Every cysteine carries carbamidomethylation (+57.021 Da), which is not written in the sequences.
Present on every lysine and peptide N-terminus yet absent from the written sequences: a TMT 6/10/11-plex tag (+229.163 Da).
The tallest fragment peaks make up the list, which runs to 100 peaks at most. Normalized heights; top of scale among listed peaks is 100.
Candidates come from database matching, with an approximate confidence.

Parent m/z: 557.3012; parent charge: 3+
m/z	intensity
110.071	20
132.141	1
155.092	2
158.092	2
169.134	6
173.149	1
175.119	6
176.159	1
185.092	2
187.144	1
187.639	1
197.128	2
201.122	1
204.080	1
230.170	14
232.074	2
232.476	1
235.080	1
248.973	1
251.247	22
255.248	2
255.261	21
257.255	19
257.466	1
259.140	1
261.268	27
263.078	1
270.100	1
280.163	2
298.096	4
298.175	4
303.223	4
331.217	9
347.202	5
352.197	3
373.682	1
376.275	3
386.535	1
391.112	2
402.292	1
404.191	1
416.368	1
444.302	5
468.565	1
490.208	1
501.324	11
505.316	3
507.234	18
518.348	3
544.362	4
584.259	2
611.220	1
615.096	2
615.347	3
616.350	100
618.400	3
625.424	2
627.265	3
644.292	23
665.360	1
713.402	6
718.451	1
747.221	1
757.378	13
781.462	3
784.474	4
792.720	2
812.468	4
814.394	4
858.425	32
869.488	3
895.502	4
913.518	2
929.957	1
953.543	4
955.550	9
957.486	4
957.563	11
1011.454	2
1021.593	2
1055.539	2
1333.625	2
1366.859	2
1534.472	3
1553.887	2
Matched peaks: Imm-H at 110.071 | y1-NH3 at 158.092 | PV-CO internal at 169.134 | y1 at 175.119 | PV internal at 197.128 | VT internal at 201.122 | CA-CO internal at 204.080 | intact tag at 230.170 | CA internal at 232.074 | y2-NH3 at 259.140 | HC-CO internal at 270.100 | PVT-H2O internal at 280.163 | HC internal at 298.096 | PVT internal at 298.175 | a1 at 303.223 | b1 at 331.217 | y3 at 347.202 | TLH internal at 352.197 | b2 at 444.302 | y4-NH3 at 490.208 | b3 at 501.324 | y4 at 507.234 | b4 at 616.350 | y5-NH3 at 627.265 | y5 at 644.292 | b5 at 713.402 | y6 at 757.378 | a6 at 784.474 | b6 at 812.468 | y7 at 858.425 | b7-H2O at 895.502 | b7 at 913.518 | y8 at 957.486
Sequence: TLGDPVTLHCATR
Confidence: 0.99
Modifications: only the fixed ones
Molecular formula: C68[13C]4H121N20[15N]O22S
Share of listed intensity explained: 62%
Bonds covered: 11 of 12
Protein match: Hemicentin (MGAL_10B039176, A0A8B6HCL2)

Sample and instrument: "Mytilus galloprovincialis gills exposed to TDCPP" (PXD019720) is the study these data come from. Species: Mytilus galloprovincialis. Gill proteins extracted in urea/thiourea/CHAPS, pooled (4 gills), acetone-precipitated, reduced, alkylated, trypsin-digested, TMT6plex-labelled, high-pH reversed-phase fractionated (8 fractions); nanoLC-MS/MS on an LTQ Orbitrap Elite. Recorded for this sample: run type: fraction series; material: gills; mixed conditions: control, solvent control (acetone) and TDCPP 10 µg/L at 7 and 28 days; extract: high pH reversed-phase peptide fraction; fraction: fraction 5. The digestion used trypsin. These spectra were measured on LTQ Orbitrap Elite.